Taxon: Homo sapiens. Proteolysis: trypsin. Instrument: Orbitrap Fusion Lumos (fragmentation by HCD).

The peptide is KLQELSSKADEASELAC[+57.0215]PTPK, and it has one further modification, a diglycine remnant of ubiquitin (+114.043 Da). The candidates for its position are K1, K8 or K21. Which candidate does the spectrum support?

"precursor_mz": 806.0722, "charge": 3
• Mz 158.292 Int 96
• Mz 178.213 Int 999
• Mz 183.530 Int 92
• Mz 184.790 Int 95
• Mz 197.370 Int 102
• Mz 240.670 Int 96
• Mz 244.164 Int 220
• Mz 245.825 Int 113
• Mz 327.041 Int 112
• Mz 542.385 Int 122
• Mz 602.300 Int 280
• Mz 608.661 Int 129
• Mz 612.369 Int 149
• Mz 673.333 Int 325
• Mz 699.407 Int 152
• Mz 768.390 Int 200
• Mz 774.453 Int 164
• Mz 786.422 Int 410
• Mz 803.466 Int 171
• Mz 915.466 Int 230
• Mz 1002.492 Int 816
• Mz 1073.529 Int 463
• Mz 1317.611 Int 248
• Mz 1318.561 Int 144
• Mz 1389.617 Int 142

K8, not K1, is consistent with b5 at 612.369 and b6 at 699.407. Fits K8, not K21: y6 at 673.333, y9 at 1002.492 and y10 at 1073.529. The site is K8, that is, KLQELSSK[+114.0429]ADEASELAC[+57.0215]PTPK.

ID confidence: 98%
Fragment assignments:
244.164: y2
602.300: y5
612.369: b5
673.333: y6
699.407: b6
786.422: b7
915.466: y8
1002.492: y9
1073.529: y10
1317.611: y12